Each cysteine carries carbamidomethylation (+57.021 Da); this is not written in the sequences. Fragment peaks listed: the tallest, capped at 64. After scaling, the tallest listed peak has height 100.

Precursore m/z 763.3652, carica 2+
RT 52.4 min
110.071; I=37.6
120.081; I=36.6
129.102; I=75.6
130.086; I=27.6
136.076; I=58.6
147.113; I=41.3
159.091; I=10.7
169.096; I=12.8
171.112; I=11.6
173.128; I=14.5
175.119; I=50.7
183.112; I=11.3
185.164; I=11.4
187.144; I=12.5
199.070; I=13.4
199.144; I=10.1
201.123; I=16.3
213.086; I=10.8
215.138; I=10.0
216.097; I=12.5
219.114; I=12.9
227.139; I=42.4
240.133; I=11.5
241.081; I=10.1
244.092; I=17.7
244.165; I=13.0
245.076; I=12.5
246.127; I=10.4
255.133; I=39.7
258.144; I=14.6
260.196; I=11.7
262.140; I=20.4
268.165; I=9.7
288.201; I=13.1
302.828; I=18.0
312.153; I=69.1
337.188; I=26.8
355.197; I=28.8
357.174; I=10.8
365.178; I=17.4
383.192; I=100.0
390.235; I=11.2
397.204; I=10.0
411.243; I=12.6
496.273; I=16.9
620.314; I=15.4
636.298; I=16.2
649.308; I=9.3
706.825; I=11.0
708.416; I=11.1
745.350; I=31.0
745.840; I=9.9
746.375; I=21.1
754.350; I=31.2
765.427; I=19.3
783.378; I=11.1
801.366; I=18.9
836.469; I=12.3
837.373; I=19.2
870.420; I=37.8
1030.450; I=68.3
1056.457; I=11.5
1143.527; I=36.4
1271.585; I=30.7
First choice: [+26.0157]-LDGALCSYTEKDK
How sure: fairly confident
Calculated monoisotopic mass: 1524.7130 Da | From protein: Uridine phosphorylase 1 (Upp1, P52624) | Taxon: Mus musculus | Precursor neutral mass: 1524.716 Da
Interpreted peaks: 129.10: y1-H2O, 130.09: y1-NH3, 136.08: immonium Y, 147.11: y1, 227.14: a2, 240.13: int. EK-H2O, 244.09: int. DGA, 255.13: b2, 258.14: int. EK, 262.14: y2, 312.15: b3, 355.20: a4, 357.17: int. DGAL, 365.18: b4-H2O, 383.19: b4, 390.24: y3, 496.27: b5, 620.31: y5, 636.30: y11++, 754.35: precursor-H2O++, 783.38: y6, 870.42: y7, 1030.45: y8, 1143.53: y9, 1271.59: y11

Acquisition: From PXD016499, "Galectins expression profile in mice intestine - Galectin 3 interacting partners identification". Sample origin: Mus musculus. Experimental condition: strain: C57BL/6; material: jejunum enterocytes. Digestion of the proteins employed trypsin. MS2 fragmentation method: HCD.